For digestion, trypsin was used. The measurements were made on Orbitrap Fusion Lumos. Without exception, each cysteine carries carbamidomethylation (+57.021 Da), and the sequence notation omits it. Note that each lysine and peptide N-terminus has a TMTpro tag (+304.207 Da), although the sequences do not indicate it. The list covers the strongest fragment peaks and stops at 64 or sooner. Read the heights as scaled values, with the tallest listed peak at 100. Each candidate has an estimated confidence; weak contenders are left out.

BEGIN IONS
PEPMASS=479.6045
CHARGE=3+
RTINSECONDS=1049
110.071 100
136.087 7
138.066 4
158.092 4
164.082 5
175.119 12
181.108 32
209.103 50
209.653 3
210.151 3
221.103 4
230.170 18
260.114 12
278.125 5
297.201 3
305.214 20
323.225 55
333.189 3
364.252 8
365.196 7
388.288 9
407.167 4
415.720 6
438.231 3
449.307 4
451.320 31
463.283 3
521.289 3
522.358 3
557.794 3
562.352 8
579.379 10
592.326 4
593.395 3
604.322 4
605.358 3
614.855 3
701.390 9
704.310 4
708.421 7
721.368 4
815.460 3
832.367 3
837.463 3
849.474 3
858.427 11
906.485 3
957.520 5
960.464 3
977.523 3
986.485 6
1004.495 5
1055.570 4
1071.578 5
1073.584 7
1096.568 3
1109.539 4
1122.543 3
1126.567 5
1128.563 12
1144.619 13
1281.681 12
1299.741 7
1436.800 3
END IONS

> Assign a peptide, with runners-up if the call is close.
HASEEQK - confident, 99%

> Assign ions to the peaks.
| m/z | ion |
|---|---|
| 110.071 | imm H |
| 305.214 | tag ion |
| 365.196 | b4++ |
| 451.320 | y1 |
| 562.352 | y2-NH3 |
| 579.379 | y2 |
| 708.421 | y3 |
| 837.463 | y4 |
| 858.427 | b5 |
| 906.485 | y5-H2O |
| 977.523 | y6-H2O |
| 986.485 | b6 |
| 1436.800 | precursor |

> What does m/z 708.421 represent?
It is y3 at m/z 708.421: the last 3 residues (EQK), charge 1+.